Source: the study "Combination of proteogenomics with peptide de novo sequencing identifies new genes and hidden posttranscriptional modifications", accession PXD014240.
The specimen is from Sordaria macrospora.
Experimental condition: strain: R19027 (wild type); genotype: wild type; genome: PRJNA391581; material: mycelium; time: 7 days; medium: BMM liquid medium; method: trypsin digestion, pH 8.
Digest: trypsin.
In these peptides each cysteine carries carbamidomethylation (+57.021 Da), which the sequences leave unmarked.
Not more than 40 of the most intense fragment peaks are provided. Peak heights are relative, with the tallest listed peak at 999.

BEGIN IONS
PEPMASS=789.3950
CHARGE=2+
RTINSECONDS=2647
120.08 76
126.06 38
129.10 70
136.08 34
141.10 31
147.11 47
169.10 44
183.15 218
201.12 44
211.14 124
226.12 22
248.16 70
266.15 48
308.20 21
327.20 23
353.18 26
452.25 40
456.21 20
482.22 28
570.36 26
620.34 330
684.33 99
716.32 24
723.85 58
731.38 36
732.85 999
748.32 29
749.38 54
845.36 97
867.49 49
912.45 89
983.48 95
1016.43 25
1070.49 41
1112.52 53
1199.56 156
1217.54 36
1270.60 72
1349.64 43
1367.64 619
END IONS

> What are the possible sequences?
IPPASEAYEPAGFTK, probability 99%

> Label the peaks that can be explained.
- y1, 147.11
- y2, 248.16
- y4, 452.25
- y6, 620.34
- y7, 749.38
- y8, 912.45
- y9, 983.48
- y10, 1112.52
- y11, 1199.56
- y12, 1270.60
- y13, 1367.64
- y13(2+), 684.33
- y14(2+), 732.85
- b2, 211.14
- b3, 308.20
- y1-H2O, 129.10
- y7-H2O, 731.38
- y13-H2O, 1349.64
- y14-H2O(2+), 723.85
- a2, 183.15
- internal-PA-CO, 141.10
- internal-PA, 169.10
- internal-PAG, 226.12
- internal-PPA, 266.15
- internal-PPAS, 353.18
- internal-PASEA, 456.21
- internal-PPASE, 482.22
- imm. F, 120.08
- imm. Y, 136.08